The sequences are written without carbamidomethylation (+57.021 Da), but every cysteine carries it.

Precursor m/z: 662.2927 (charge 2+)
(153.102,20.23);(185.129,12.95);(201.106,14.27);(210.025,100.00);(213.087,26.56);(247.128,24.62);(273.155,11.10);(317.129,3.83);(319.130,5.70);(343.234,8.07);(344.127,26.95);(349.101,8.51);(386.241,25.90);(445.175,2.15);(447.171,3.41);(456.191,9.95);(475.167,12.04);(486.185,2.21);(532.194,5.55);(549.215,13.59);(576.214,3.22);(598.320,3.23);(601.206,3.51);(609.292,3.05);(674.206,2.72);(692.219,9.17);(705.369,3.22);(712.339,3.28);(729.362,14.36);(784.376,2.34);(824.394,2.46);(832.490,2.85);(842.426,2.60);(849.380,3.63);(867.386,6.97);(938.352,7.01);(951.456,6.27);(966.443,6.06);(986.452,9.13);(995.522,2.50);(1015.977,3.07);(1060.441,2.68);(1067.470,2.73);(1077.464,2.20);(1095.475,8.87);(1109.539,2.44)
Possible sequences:
1. (+43.01)-KITPDMMGCVE - 35%
2. anything else - 65%
Peaks accounted for: 247.128 is y2, 386.241 is b3, 598.320 is b5, 712.339 is b6-NH3, 729.362 is b6, 938.352 is y8, 1060.441 is b9-NH3, 1077.464 is b9

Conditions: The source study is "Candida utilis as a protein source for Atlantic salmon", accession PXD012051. Taxonomy: Salmo salar. Atlantic salmon were fed a fishmeal control diet or diets with soybean meal and/or Candida utilis yeast to study distal intestine responses and plasma proteome changes. Plasma from four fish per diet (fishmeal, soybean meal, soybean meal plus 200 g/kg C. utilis, fishmeal plus 200 g/kg C. utilis) was sampled after 30 days of feeding and analysed by label-free proteomics. Sample details: material: blood plasma. The proteins had been digested by trypsin. Spectra from Q Exactive.